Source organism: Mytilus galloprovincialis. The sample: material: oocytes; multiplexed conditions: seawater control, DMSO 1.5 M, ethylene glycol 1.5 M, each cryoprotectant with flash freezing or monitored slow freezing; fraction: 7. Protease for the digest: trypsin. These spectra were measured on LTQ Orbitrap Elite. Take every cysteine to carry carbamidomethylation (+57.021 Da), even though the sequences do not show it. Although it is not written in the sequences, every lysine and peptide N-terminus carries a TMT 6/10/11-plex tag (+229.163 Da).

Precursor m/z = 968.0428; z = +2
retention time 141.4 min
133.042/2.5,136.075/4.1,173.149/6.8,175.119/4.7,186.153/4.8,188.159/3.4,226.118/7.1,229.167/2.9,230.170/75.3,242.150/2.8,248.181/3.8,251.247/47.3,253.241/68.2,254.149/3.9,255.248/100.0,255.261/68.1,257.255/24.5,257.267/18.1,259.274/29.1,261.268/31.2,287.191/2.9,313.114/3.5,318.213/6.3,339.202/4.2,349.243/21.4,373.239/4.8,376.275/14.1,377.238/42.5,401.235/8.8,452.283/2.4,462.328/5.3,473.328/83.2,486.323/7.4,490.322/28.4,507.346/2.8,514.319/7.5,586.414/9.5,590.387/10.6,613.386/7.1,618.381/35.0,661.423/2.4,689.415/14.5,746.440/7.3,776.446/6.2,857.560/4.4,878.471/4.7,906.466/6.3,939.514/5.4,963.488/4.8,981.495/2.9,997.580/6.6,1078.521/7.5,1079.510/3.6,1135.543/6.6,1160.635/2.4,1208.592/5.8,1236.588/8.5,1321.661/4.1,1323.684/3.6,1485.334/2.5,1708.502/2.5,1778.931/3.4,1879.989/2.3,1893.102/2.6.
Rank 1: FLQAGCGDGTIIPK
Estimated confidence: 99%
Competing matches: none found
Elemental formula: C81[13C]8H145N19[15N]2O24S
Monoisotopic mass: 1934.0701 Da
Precursor mass error: +0.5 ppm
Share of listed intensity explained: 43%
Bond coverage: 13 of 13
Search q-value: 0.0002
Species: Mytilus galloprovincialis
Neutral mass: 1934.071 Da
Peak annotations: y2 = 473.328, intact tag = 230.170, b1 = 377.238, b3 = 618.381, b2 = 490.322, a1 = 349.243, b4 = 689.415, y1 = 376.275, a3 = 590.387, y3 = 586.414, b10 = 1236.588, b8 = 1078.521, b5 = 746.440, b9 = 1135.543, b6 = 906.466, a10 = 1208.592, a2 = 462.328, b7 = 963.488, a6 = 878.471, y6 = 857.560, imm C(cam) = 133.042, a4 = 661.423
Further peaks fit a co-eluting peptide: GNIVYYPQIISVANR, 2+, precursor 968.55. Ions: y1 = 175.119, b2 = 401.235, b3 = 514.319, b4 = 613.386, b5 = 776.446, b6 = 939.514, y9 = 997.580, y10 = 1160.635